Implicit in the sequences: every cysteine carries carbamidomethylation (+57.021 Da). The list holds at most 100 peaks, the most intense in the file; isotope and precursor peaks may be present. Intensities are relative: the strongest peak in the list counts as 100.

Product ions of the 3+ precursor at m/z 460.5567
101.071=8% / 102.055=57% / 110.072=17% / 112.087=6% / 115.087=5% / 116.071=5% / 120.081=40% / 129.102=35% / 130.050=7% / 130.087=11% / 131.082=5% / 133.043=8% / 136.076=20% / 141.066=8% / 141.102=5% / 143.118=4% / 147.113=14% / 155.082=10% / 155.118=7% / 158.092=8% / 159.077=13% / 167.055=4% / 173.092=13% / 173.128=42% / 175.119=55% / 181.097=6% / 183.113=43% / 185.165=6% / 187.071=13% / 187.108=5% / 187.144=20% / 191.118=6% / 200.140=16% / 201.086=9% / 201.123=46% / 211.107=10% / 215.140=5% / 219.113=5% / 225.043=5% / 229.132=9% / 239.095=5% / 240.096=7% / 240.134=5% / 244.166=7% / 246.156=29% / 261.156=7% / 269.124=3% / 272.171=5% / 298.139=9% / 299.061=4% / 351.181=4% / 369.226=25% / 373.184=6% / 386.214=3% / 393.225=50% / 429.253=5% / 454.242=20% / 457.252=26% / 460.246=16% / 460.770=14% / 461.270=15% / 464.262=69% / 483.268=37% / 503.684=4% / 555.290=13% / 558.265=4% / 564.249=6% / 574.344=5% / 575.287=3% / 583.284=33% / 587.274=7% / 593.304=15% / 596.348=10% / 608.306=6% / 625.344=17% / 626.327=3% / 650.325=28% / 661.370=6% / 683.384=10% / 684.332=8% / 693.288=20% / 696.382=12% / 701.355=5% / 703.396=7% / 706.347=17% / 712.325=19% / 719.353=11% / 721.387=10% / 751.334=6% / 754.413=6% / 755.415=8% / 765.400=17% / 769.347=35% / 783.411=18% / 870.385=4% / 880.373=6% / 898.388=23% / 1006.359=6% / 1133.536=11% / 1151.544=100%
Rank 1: EVSREEGEAFAR, 99%
PTMs: none
Formula: C57H90N18O22
Calculated mass: 1378.6477 Da
Precursor error: +0.4 ppm
Cleavages seen: 7 of 11
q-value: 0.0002
Protein's organism: Trypanosoma brucei
Observed mass: 1378.648 Da
Residues the ladder does not order: E1-V2, S3-E6
Fragment annotation: y1 +R 175.119, y2 +A 246.156, y3 +F 393.225, y4 +A 464.262, y5 +E 593.304, y6 +G 650.325, y10 1151.544, y1-NH3 158.092, y2-NH3 229.132, y10-H2O 1133.536, b2-H2O 211.107, b3-H2O 298.139, b4-H2O 454.242, b5-H2O 583.284, b6-H2O 712.325, b7-H2O 769.347, b8-H2O 898.388, a1 102.055, a2 201.123, int. EG-CO 159.077, int. EA-CO 173.092, int. EG 187.071, int. VS 187.108, int. AF-CO 191.118, int. EA 201.086, int. AF 219.113, int. SRE 373.184, Imm-R-NH3 112.087, Imm-F 120.081

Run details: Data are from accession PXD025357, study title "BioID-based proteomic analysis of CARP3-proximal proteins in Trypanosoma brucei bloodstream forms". Species sampled: Trypanosoma brucei. Sample conditions: material: cells; time: bloodstream form. Proteolytic enzyme: trypsin. Instrument used: Q Exactive. Where isotope peaks gave a fragment's charge, it was converted to its singly charged m/z.